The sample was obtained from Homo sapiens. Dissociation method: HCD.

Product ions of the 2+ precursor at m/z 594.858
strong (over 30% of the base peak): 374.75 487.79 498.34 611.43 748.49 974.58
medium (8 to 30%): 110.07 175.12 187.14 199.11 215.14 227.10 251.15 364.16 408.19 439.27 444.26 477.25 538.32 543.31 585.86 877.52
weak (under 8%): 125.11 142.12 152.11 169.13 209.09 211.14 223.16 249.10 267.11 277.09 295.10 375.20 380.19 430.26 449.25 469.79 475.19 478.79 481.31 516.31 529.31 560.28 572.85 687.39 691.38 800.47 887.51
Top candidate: LTPEHLPLLR
How sure: 99%
Modified residues: none; Chemical formula: C55H93N15O14; Calculated monoisotopic mass: 1187.7026 Da; Share of listed intensity explained: 87%; From protein: m7GpppX diphosphatase (DCPS, Q96C86); Position in protein: 233-242; Species: Homo sapiens; Observed mass: 1187.701 Da
Assignments: 175.12 [y1]; 498.34 [y4]; 611.43 [y5]; 748.49 [y6]; 374.75 [y6 2+]; 877.52 [y7]; 439.27 [y7 2+]; 974.58 [y8]; 487.79 [y8 2+]; 538.32 [y9 2+]; 215.14 [b2]; 691.38 [b6]; 481.31 [y4-NH3]; 430.26 [y7-H2O 2+]; 478.79 [y8-H2O 2+]; 529.31 [y9-H2O 2+]; 560.28 [b5-H2O]; 187.14 [a2]; 585.86 [parent-H2O 2+]; 199.11 [int(TP)]; 209.09 [int(PE-H2O)]; 211.14 [int(LP)]; 223.16 [int(HL-CO)]; 227.10 [int(PE)]; 249.10 [int(EH-H2O)]; 251.15 [int(HL)]; 267.11 [int(EH)]; 364.16 [int(PEH)]; 380.19 [int(EHL)]; 477.25 [int(PEHL)]; 687.39 [int(PEHLPL)]; 110.07 [imm(H)]